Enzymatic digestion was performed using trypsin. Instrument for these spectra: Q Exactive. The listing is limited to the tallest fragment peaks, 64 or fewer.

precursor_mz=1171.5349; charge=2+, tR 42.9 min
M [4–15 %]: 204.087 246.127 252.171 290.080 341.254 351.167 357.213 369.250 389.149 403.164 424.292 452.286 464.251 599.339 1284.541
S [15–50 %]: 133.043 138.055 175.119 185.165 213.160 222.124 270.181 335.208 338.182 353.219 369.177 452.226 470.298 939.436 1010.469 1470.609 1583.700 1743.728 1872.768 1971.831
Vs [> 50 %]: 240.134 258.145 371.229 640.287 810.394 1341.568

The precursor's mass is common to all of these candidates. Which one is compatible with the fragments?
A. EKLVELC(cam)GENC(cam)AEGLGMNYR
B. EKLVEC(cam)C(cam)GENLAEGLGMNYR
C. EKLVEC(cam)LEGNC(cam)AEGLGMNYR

C, that is, EKLVEC(cam)LEGNC(cam)AEGLGMNYR. b and y ion matches: 16 for A, 15 for B and 18 for C.

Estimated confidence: confident, 99%
Assigned peaks: 133.04 [immonium C(cam)] | 175.12 [y1] | 185.17 [internal LV-CO] | 213.16 [internal LV] | 240.13 [b2-H2O] | 258.15 [b2] | 290.08 [internal EC(cam)] | 338.18 [y2] | 341.25 [internal KLV] | 353.22 [b3-H2O] | 371.23 [b3] | 389.15 [internal VEC(cam)] | 403.16 [internal EC(cam)L] | 452.23 [y3] | 452.29 [b4-H2O] | 470.30 [b4] | 599.34 [b5] | 640.29 [y5] | 810.39 [y7] | 939.44 [y8] | 1010.47 [y9] | 1284.54 [y11] | 1341.57 [y12] | 1470.61 [y13] | 1583.70 [y14] | 1743.73 [y15] | 1872.77 [y16] | 1971.83 [y17]